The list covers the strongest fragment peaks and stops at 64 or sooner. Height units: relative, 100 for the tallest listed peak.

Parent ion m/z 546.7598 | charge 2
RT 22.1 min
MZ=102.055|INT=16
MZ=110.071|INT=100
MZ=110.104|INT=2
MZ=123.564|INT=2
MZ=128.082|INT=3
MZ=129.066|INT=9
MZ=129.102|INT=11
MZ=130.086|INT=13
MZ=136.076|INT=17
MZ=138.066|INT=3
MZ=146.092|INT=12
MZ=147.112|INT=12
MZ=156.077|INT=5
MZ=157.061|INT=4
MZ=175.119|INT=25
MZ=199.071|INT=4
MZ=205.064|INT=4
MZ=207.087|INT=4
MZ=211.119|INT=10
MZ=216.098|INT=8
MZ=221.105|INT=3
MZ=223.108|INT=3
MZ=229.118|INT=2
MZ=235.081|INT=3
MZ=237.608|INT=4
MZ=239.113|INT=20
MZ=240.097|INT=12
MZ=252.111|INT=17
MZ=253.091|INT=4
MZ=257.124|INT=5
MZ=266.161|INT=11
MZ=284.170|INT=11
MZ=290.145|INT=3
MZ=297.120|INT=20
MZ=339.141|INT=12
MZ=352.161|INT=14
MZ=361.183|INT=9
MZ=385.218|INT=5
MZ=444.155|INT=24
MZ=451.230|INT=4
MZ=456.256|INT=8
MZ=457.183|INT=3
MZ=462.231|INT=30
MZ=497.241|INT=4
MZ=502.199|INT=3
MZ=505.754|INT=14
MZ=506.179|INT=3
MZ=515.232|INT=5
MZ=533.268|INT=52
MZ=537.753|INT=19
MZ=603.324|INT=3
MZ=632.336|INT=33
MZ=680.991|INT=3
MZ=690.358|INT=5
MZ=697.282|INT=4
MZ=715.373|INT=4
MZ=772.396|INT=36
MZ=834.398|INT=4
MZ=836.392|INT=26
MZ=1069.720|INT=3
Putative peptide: QQGM[Oxidation]VATADR (99%)
Matched intensity: 45%
Bond coverage: 7 of 9
Protein: Imelysin-like domain-containing protein (VC_1266, Q9KSJ0)
Protein positions: 261-270
Species: Vibrio cholerae
Measured neutral mass: 1091.505 Da
Stretches of unproven order: G3-M4
Peak labels: y1 (175.12), b2-H2O (239.11), b2-NH3 (240.10), b2 (257.12), y2 (290.15), b3-NH3 (297.12), y3 (361.18), b4-NH3 (444.16), y4 (462.23), y5 (533.27), p-H2O^2 (537.75), y6 (632.34), y7-CH4SO (715.37), y8-CH4SO (772.40), y8 (836.39)

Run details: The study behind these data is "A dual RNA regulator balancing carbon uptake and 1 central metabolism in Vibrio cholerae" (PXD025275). The sample was sourced from Vibrio cholerae O1 biovar El Tor str. N16961. Recorded for this sample: material: cell lysate immunoprecipitate; genotype: wild type with SPA-tagged vcdP over-expression plasmid; treatment: anti-FLAG pull-down; medium: LB; time: mid-log phase. Proteins were cut into peptides with trypsin. The mass spectrometer used was Q Exactive Plus, with HCD as the fragmentation method.